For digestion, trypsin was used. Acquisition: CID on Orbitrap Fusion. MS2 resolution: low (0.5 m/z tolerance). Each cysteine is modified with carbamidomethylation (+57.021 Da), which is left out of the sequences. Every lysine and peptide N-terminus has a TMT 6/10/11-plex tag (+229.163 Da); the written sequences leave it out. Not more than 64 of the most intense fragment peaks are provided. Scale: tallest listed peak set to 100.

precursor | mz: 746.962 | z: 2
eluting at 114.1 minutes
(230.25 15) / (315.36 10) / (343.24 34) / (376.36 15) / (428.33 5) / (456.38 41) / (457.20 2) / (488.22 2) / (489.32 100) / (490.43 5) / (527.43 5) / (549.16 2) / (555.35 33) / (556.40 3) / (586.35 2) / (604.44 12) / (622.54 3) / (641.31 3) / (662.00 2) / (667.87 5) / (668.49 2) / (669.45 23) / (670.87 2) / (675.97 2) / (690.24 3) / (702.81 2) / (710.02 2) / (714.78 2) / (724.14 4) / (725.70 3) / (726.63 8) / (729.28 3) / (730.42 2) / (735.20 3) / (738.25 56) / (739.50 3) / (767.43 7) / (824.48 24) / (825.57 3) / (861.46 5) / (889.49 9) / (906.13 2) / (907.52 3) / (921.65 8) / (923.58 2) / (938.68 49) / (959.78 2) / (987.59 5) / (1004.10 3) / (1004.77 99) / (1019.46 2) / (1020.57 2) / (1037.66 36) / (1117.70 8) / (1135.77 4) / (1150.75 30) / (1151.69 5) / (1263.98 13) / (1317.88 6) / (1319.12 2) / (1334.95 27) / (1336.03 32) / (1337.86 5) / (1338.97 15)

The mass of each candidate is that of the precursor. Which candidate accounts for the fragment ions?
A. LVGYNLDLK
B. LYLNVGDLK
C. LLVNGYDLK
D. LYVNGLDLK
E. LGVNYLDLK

Select C (LLVNGYDLK).

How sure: 0.99
Peak assignments: y1 = 376.36 | y2 = 489.32 | y3 = 604.44 | y4 = 767.43 | y5 = 824.48 | y6 = 938.68 | y7 = 1037.66 | y8 = 1150.75 | b1 = 343.24 | b2 = 456.38 | b3 = 555.35 | b4 = 669.45 | b5 = 726.63 | b6 = 889.49 | b7 = 1004.77 | b8 = 1117.70 | y6-NH3 = 921.65 | b7-NH3 = 987.59 | a1 = 315.36 | a2 = 428.33 | a3 = 527.43 | parent-H2O++ = 738.25 | b2 iso1 = 457.20 | y2 iso1 = 490.43 | b3 iso1 = 556.40 | y5 iso1 = 825.57 | y8 iso1 = 1151.69